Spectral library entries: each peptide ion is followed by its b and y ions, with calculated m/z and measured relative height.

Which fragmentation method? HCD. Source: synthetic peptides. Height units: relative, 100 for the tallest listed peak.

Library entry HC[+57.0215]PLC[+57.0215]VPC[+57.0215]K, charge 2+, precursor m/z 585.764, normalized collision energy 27
147.1128,10 y_1+
298.0968,91 b_2+
307.1435,6 y_2+
334.6358,1 b_5++
384.1700,1 b_6++
388.6933,1 y_6++
404.1962,54 y_3+
437.2197,3 y_7++
503.2646,4 y_4+
508.2337,6 b_4+
517.2350,24 y_8++
663.2953,5 y_5+
668.2643,6 b_5+
767.3327,25 b_6+
776.3793,2 y_6+
864.3855,1 b_7+
873.4321,100 y_7+
1024.4161,3 b_8+
1033.4628,20 y_8+

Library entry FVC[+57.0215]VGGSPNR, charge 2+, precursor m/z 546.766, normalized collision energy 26
175.1190,2 y_1+
247.1441,28 b_2+
386.2146,5 y_3+
407.1747,56 b_3+
423.6980,47 y_8++
473.2467,5 y_4+
506.2432,11 b_4+
530.2681,11 y_5+
563.2646,2 b_5+
587.2896,100 y_6+
686.3580,30 y_7+
707.3181,2 b_7+
846.3887,56 y_8+
945.4571,1 y_9+

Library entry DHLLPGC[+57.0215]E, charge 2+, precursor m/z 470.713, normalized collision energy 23
148.0604,47 y_1+
253.0931,9 b_2+
288.6606,3 b_5++
308.0911,21 y_2+
317.1714,5 b_6++
365.1125,5 y_3+
366.1772,50 b_3+
397.1867,9 b_7++
462.1653,90 y_4+
479.2613,100 b_4+
575.2494,2 y_5+
576.3140,5 b_5+
633.3355,32 b_6+
793.3661,34 b_7+

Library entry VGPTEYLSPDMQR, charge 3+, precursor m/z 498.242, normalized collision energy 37
157.0972,48 b_2+
175.1190,67 y_1+
303.1775,29 y_2+
367.1685,28 y_6++
434.2180,76 y_3+
549.2449,100 y_4+
646.2977,22 y_5+
733.3298,23 y_6+
846.4138,24 y_7+
1009.4772,28 y_8+